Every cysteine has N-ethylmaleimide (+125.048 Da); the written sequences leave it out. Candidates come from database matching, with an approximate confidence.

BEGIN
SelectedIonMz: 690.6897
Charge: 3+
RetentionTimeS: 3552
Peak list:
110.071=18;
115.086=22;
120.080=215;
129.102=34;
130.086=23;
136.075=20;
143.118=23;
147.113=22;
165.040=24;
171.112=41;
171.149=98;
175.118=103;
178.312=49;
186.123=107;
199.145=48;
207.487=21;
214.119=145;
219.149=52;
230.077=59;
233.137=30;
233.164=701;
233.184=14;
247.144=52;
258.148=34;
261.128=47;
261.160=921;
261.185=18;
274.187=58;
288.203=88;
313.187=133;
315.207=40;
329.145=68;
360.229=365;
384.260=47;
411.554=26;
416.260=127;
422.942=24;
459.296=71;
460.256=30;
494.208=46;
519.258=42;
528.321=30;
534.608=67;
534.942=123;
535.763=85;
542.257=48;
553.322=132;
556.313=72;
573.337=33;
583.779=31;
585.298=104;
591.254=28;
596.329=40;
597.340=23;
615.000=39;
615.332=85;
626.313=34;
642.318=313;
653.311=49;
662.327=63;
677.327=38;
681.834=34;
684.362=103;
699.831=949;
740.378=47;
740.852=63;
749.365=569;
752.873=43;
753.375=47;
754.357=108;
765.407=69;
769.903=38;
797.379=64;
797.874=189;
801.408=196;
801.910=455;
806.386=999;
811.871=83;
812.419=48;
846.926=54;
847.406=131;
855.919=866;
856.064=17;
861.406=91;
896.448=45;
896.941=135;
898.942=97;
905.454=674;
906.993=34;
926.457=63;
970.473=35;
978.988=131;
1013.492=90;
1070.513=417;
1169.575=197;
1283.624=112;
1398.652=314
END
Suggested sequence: IFVVNVDNVGSNQMHQIR (almost certain, 99%)
Mass error: -0.2 ppm | Matched intensity: 79% | Backbone bonds with an ion: 17 of 17 | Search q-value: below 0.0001 | Neutral mass: 2069.047 Da
What each peak is:
175.118,y1
288.203,y2
416.260,y3
553.322,y4
684.362,y5
812.419,y6
926.457,y7
1013.492,y8
1070.513,y9
535.763,y9++
1169.575,y10
585.298,y10++
1283.624,y11
642.318,y11++
1398.652,y12
699.831,y12++
749.365,y13++
806.386,y14++
855.919,y15++
905.454,y16++
978.988,y17++
261.160,b2
360.229,b3
459.296,b4
573.337,b5
740.852,y13-NH3++
797.379,y14-H2O++
797.874,y14-NH3++
847.406,y15-NH3++
896.448,y16-H2O++
896.941,y16-NH3++
970.473,y17-NH3++
556.313,b5-NH3
233.164,a2
171.149,VV-CO internal
186.123,VN-CO internal
199.145,VV internal
214.119,VN internal
219.149,FV-CO internal
230.077,DN internal
247.144,FV internal
313.187,VVN internal
329.145,NVD internal
460.256,FVVN internal
110.071,immonium H
120.080,immonium F

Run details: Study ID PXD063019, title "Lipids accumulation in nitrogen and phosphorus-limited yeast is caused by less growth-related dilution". Species listed for the study: Yarrowia lipolytica and Rhodotorula toruloides. Recorded for this sample: strain: IFO0880; material: cells; method: label-free data-dependent acquisition, Orbitrap Fusion Lumos. Digestion enzyme: trypsin. Method used for fragmentation: HCD.